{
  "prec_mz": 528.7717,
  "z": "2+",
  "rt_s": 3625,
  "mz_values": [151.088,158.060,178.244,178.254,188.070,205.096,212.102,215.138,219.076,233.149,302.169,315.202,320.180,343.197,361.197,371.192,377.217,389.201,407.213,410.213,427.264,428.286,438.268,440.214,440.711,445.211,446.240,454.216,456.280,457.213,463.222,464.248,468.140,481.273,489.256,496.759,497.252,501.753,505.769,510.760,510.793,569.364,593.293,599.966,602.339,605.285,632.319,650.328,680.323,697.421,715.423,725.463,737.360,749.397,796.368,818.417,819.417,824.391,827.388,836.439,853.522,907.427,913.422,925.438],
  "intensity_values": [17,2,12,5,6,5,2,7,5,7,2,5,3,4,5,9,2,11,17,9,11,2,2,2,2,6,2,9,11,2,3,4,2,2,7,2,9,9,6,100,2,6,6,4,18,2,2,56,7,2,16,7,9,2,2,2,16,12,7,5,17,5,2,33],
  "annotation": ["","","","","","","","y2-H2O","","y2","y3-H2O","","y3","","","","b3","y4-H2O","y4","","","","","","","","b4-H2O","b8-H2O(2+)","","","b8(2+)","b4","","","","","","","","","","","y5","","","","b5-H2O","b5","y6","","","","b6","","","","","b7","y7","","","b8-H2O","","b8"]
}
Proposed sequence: KTFSWSSTL
Reliability: confident
Also possible: none in contention
Modifications: none | Molecular formula: C49H73N11O15 | Mass error: +0.1 ppm | Share of listed intensity explained: 36% | Cleavages seen: 7 of 8 | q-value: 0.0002 | From protein: Zinc finger protein 3 (ZNF3, P17036) | Protein positions: 291-299 | Organism: Homo sapiens | Neutral mass: 1055.529 Da | Order not shown by the fragments: K1-T2

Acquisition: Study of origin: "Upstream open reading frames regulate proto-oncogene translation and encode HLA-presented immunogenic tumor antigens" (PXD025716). The biological material was derived from Homo sapiens. Sample details: material: CD34-enriched hematopoietic progenitor cells from mobilized blood; clinical group: benign (no hematological malignancy); extract: HLA class I peptides (W6/32 immunoaffinity); method: nano-LC-MS/MS, Orbitrap Fusion Lumos, CID, positive. The analysis was done without digesting the sample with a protease. Ion dissociation was performed by CID.